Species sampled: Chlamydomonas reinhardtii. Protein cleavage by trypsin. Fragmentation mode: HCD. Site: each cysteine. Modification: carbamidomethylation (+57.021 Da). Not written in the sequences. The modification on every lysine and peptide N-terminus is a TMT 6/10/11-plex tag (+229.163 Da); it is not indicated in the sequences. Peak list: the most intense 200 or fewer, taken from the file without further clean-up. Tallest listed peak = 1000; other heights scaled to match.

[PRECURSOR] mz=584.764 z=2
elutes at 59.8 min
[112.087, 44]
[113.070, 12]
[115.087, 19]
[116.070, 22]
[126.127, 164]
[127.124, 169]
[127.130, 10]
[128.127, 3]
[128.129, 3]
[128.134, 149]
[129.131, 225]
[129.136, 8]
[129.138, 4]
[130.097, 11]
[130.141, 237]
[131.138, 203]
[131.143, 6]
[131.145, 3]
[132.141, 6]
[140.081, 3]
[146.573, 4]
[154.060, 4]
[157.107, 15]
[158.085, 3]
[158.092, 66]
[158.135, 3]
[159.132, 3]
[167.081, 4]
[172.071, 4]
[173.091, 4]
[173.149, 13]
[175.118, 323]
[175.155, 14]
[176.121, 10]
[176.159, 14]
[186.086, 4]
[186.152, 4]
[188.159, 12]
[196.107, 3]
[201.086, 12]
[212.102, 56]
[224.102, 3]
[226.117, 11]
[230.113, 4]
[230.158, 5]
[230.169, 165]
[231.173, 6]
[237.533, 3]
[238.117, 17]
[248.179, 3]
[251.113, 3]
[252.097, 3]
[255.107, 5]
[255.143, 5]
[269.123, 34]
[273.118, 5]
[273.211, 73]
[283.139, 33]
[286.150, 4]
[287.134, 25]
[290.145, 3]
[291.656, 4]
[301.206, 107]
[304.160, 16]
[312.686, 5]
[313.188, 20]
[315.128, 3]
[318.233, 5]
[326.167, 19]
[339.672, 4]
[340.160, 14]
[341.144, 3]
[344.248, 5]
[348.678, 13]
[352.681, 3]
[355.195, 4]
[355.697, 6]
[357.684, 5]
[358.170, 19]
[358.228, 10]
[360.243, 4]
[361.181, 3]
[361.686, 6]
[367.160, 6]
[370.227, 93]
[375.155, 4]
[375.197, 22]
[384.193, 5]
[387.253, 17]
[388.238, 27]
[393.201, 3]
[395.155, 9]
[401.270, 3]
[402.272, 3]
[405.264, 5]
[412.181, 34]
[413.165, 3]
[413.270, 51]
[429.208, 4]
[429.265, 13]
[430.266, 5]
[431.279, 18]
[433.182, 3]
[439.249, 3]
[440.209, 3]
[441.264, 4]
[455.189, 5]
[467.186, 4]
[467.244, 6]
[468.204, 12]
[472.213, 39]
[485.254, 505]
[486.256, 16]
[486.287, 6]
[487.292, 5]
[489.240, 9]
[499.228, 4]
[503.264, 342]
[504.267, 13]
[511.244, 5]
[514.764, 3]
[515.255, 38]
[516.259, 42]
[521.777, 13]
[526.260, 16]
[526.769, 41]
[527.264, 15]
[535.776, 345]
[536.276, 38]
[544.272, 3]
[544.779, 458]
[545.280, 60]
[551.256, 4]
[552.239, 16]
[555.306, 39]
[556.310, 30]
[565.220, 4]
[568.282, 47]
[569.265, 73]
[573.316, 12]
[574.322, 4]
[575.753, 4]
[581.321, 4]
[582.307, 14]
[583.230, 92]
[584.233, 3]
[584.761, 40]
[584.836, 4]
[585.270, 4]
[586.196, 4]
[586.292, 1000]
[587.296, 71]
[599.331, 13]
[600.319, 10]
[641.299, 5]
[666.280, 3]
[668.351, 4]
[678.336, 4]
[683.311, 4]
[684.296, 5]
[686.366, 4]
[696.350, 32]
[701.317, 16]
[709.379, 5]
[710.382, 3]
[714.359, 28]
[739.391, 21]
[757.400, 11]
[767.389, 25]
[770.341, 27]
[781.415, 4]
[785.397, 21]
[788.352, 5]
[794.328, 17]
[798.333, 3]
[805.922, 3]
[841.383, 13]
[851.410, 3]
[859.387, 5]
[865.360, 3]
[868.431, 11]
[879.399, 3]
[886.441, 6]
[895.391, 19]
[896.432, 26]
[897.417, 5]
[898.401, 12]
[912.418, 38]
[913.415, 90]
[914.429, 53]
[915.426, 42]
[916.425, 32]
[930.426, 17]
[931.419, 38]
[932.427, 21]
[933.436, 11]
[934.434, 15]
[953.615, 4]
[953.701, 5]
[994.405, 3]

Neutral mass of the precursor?
The expression (m/z − 1.00728) × 2 evaluates to 1167.513 Da.

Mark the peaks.
112.087 -> Imm-R-NH3; 126.127 -> reporter; 127.124 -> reporter; 127.130 -> reporter; 128.127 -> reporter; 128.129 -> reporter; 128.134 -> reporter; 129.131 -> reporter; 129.136 -> reporter; 129.138 -> reporter; 130.141 -> reporter; 131.138 -> reporter; 131.143 -> reporter; 131.145 -> reporter; 132.141 -> reporter M+1; 157.107 -> y1-H2O; 158.092 -> y1-NH3; 173.091 -> int. AE-CO; 175.118 -> y1; 176.121 -> y1 M+1; 186.086 -> int. NA; 201.086 -> int. AE; 212.102 -> int. PN; 230.169 -> cleaved tag; 231.173 -> cleaved tag M+1; 273.211 -> a1; 283.139 -> int. PNA; 286.150 -> y2-H2O; 287.134 -> y2-NH3; 301.206 -> b1; 304.160 -> y2; 315.128 -> int. NAE; 358.170 -> y3-NH3; 370.227 -> b2-H3PO4; 375.197 -> y3; 412.181 -> int. PNAE; 440.209 -> a2; 468.204 -> b2; 472.213 -> y4-NH3; 485.254 -> b3-H3PO4; 486.256 -> b3-H3PO4 M+1; 489.240 -> y4; 535.776 -> precursor-H3PO4^2; 536.276 -> precursor-H3PO4^2 M+1; 565.220 -> b3-H2O; 568.282 -> y5-H2O; 569.265 -> y5-NH3; 575.753 -> precursor-H2O^2; 582.307 -> b4-H3PO4; 584.761 -> precursor^2; 683.311 -> y6-H2O; 684.296 -> y6-NH3; 696.350 -> b5-H3PO4; 701.317 -> y6; 767.389 -> b6-H3PO4; 770.341 -> y7-H3PO4; 794.328 -> b5; 865.360 -> b6; 896.432 -> b7-H3PO4; 994.405 -> b7

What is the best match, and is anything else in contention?
AS(+79.97)DPNAER, 99%

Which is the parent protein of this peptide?
Uncharacterized protein (CHLRE_12g484900v5, A0A2K3D1R4), residues 305 to 312.

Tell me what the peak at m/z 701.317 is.
m/z 701.317 corresponds to y6, i.e. the last 6 residues (DPNAER), charge 1+.